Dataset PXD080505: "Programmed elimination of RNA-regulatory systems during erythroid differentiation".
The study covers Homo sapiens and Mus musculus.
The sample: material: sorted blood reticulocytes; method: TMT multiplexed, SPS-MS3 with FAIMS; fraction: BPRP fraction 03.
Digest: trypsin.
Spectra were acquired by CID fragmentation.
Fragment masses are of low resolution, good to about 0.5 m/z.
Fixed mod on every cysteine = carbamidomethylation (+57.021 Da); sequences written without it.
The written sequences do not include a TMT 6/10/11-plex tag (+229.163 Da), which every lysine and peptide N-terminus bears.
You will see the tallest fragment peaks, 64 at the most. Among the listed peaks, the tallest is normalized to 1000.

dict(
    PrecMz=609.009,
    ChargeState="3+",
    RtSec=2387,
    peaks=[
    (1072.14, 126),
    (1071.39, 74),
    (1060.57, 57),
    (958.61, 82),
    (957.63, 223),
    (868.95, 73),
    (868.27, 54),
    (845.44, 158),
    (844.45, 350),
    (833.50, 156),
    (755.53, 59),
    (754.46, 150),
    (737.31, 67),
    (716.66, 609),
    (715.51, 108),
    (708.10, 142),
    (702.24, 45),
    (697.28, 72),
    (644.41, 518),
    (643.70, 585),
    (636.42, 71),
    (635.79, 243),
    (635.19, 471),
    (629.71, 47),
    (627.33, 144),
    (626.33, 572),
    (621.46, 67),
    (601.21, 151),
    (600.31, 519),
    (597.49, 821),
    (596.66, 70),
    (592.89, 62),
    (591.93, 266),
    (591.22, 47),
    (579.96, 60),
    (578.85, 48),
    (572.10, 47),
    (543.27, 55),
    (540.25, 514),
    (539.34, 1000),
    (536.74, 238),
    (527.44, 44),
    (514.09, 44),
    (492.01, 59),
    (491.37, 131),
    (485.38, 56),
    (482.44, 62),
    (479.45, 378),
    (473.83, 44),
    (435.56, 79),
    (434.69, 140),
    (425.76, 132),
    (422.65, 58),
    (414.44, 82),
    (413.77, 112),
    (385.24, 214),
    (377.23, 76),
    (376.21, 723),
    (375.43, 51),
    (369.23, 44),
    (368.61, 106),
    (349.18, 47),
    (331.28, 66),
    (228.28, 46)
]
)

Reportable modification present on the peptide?
None to report.

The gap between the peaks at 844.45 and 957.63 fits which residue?
They sit 113.18 apart, and that matches leucine or isoleucine (L/I) (residue mass 113.08).

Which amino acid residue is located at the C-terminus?
Residue: lysine (K).

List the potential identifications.
IAAETELNQSYK
Estimated probability: 99%

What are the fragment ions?
376.21 [y1]; 377.23 [y1 iso1]; 413.77 [b6-H2O++]; 422.65 [b6++]; 434.69 [y5++]; 479.45 [b7++]; 485.38 [b3]; 491.37 [y6++]; 536.74 [b8++]; 539.34 [y2]; 597.49 [y8-H2O++]; 600.31 [b9++]; 626.33 [y3]; 627.33 [y3 iso1]; 643.70 [b10++]; 715.51 [b5]; 716.66 [b11-H2O++]; 754.46 [y4]; 755.53 [y4 iso1]; 844.45 [b6]; 845.44 [b6 iso1]; 957.63 [b7]; 958.61 [b7 iso1]